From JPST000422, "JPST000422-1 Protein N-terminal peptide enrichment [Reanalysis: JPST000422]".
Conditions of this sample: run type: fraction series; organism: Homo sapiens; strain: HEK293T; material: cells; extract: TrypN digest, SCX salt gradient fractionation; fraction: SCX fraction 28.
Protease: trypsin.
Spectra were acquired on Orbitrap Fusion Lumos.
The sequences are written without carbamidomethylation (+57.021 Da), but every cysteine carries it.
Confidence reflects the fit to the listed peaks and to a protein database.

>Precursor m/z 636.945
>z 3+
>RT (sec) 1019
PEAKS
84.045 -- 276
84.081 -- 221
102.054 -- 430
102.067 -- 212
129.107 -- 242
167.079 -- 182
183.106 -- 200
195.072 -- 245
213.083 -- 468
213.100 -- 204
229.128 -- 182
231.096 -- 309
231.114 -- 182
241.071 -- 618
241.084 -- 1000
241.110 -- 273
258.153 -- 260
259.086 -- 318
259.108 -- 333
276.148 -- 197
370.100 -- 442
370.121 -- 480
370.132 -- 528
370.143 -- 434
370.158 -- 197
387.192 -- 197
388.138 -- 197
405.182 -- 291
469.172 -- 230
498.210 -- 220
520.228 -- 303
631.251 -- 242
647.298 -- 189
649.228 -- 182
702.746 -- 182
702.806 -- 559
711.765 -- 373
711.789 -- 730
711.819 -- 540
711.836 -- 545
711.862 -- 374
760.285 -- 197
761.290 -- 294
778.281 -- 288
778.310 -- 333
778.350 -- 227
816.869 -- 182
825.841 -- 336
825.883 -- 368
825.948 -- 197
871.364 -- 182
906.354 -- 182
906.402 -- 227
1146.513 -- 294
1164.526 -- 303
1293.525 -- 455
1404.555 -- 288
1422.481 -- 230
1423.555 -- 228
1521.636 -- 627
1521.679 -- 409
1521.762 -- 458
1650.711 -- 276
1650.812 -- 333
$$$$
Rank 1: EEEVEEEEKEEDEEK
Match confidence: 99%
Monoisotopic mass: 1907.7644 Da; Bonds covered: 10 of 14; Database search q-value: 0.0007; Observed mass: 1907.813 Da; Residues whose order the peaks leave open: E14-K15
Peaks accounted for: 276.148: y2; 405.182: y3; 520.228: y4; 778.310: y6; 906.402: y7; 1164.526: y9; 1293.525: y10; 711.789: y11^2+; 1521.636: y12; 1650.711: y13; 825.841: y13^2+; 259.086: b2; 388.138: b3; 258.153: y2-H2O; 387.192: y3-H2O; 760.285: y6-H2O; 761.290: y6-NH3; 1146.513: y9-H2O; 1404.555: y11-H2O; 702.806: y11-H2O^2+; 816.869: y13-H2O^2+; 241.084: b2-H2O; 370.121: b3-H2O; 102.054: a1; 231.096: a2; 631.251: precursor-NH3^3+; 84.045: imm(E-H2O); 84.081: imm(K-NH3)